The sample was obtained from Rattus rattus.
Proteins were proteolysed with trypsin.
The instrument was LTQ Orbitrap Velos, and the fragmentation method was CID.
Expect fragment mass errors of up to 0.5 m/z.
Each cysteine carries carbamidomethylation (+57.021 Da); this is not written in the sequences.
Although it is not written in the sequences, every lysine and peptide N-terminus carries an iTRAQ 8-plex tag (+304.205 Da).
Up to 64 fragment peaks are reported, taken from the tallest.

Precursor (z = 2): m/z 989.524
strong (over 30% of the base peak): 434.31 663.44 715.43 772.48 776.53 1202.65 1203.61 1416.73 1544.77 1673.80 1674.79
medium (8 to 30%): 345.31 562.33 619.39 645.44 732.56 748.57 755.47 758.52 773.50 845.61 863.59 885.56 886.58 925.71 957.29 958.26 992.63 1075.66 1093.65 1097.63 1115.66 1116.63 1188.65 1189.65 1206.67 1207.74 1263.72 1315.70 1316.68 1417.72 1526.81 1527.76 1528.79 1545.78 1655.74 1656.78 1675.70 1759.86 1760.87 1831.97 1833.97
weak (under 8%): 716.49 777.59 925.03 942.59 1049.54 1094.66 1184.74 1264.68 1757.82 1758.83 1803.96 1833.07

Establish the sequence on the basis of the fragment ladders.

With a charge of 2+, the precursor at m/z 989.524 amounts to 1977.033 Da as a neutral molecule.

y series, C-terminal residue first, counted from water plus a proton (19.018):
y 345.31: +326.29 = a mass that would fit Y + Y
y 715.43: +370.12 = an unresolved gap
y 772.48: +57.05 = G
y 885.56: +113.08 = L/I
y 1115.66: +230.10 = possibly D + D, or E + T, or M + V (order not shown)
y 1202.65: +86.99 = S
y 1315.70: +113.05 = L/I
y 1416.73: +101.03 = T
y 1544.77: +128.04 = Q
From the final y ion to the whole peptide (MH+): 433.27 = E with the terminal +304.21

b series read N-terminus first; origin at a proton (1.007):
b1 434.31: +433.30 = E with the terminal +304.21
b2 562.33: +128.02 = Q
b3 663.44: +101.11 = T
b4 776.53: +113.09 = L/I
b5 863.59: +87.06 = S
b6 992.63: +129.04 = E
b7 1093.65: +101.02 = T
b8 1206.67: +113.02 = L/I
b9 1263.72: +57.05 = G
b 1803.96: +540.24 = an unresolved gap
The last b ion falls 156.07 short of MH+ minus water, which corresponds to R

The complement of y 345.31 lies 170.22 from b 1803.96: possibly A + V, or G + L/I (order not shown)

Result: EQTLSETLG[370.12][170.22]R, incomplete where a mass is shown. I and L are not distinguished.

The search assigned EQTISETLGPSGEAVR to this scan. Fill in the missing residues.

PSGE accounts for the 370.12 gap (calc. 370.149).
AV accounts for the 170.22 gap (calc. 170.106).
The peptide's calculated mass is 1977.032 Da.

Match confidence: near certain
Peak assignments: 345.31 y3 | 434.31 b1 | 562.33 b2 | 645.44 b3-H2O | 663.44 b3 | 715.43 y7 | 716.49 y7 13C | 748.57 a4 | 755.47 y8-NH3 | 758.52 b4-H2O | 772.48 y8 | 773.50 y8 13C | 776.53 b4 | 777.59 b4 13C | 845.61 b5-H2O | 863.59 b5 | 885.56 y9 | 886.58 y9 13C | 992.63 b6 | 1075.66 b7-H2O | 1093.65 b7 | 1094.66 b7 13C | 1097.63 y11-H2O | 1115.66 y11 | 1116.63 y11 13C | 1184.74 y12-H2O | 1188.65 b8-H2O | 1202.65 y12 | 1203.61 y12 13C | 1206.67 b8 | 1207.74 b8 13C | 1263.72 b9 | 1264.68 b9 13C | 1315.70 y13 | 1316.68 y13 13C | 1416.73 y14 | 1417.72 y14 13C | 1526.81 y15-H2O | 1527.76 y15-NH3 | 1528.79 y15-NH3 13C | 1544.77 y15 | 1545.78 y15 13C | 1803.96 b15